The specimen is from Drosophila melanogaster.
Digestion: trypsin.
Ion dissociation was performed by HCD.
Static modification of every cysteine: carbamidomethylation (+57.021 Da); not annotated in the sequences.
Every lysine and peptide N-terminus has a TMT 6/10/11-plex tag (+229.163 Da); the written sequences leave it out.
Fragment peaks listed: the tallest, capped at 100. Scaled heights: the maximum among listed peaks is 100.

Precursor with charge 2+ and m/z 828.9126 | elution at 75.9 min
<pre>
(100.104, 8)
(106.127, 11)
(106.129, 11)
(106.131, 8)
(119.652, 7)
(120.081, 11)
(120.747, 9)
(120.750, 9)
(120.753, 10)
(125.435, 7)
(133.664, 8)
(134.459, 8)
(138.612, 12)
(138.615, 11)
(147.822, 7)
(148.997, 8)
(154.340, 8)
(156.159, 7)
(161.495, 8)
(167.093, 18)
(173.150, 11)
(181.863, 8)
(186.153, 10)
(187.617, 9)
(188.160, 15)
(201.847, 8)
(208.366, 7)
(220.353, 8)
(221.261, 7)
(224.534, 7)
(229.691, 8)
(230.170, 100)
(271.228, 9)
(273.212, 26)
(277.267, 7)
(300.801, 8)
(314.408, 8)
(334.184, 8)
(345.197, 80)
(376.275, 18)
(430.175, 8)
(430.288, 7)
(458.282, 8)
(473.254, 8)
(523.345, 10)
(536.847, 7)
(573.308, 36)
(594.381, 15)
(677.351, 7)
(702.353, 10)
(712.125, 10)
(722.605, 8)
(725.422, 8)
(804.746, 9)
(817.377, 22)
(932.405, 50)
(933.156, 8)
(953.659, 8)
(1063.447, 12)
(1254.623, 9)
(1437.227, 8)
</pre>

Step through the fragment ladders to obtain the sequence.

Taking the precursor at m/z 828.9126 with its charge of 2+, we get a neutral mass of 1655.811 Da.

From the C-terminus, the y series, with water plus one proton (19.018) as its origin:
y1 376.275: +357.257 = K(+229.16)
y2 523.345: +147.070 = F
y3 594.381: +71.036 = A
y4 725.422: +131.041 = M
MH+ minus the last y ion: 931.40 = an unassigned stretch

The b series is read from the N-terminus and starts from a proton (1.007):
b1 345.197: +344.190 = D with the terminal +229.16
b2 458.282: +113.085 = L/I
b3 573.308: +115.026 = D
b4 702.353: +129.045 = E
b5 817.377: +115.024 = D
b6 932.405: +115.028 = D
b7 1063.447: +131.042 = M
Taking water and the last b ion from MH+ leaves 575.36 = an unassigned stretch

Calculated mass 1655.812 Da; matched peptide DLDEDDMAFK. The ladders do not distinguish L from I.

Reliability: confident, 99%
Assigned peaks: 120.08 -> immonium F | 230.17 -> whole tag | 345.20 -> b1 | 376.28 -> y1 | 430.29 -> a2 | 458.28 -> b2 | 523.35 -> y2 | 573.31 -> b3 | 594.38 -> y3 | 702.35 -> b4 | 725.42 -> y4 | 817.38 -> b5 | 932.41 -> b6 | 1063.45 -> b7